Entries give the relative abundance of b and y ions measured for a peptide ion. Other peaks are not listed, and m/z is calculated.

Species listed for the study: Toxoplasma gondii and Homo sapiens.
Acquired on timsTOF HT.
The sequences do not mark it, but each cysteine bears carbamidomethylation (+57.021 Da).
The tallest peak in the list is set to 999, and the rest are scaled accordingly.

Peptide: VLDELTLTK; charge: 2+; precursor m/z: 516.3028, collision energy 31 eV
328.187 562 b3
361.245 549 y3
462.292 487 y4
575.376 375 y5
704.419 687 y6
819.446 999 y7
932.530 562 y8

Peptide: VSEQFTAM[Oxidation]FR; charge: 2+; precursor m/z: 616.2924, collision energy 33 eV
322.187 656 y2
469.223 640 y3
540.260 780 y4
641.308 390 y5
788.376 999 y6
916.435 687 y7

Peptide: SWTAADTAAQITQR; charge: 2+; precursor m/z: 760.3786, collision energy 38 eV
274.119 626 b2
375.166 889 b3
404.225 494 y3
446.203 362 b4
517.241 439 b5
517.309 582 y4
632.267 472 b6
645.368 406 y5
716.405 505 y6
787.442 384 y7
888.490 307 y8
1003.517 604 y9
1074.554 999 y10
1145.591 966 y11
1246.639 450 y12

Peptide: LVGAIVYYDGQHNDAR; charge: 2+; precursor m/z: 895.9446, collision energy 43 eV
475.226 620 y4
740.343 348 y6
912.392 999 y8
1238.518 379 y10
1337.587 530 y11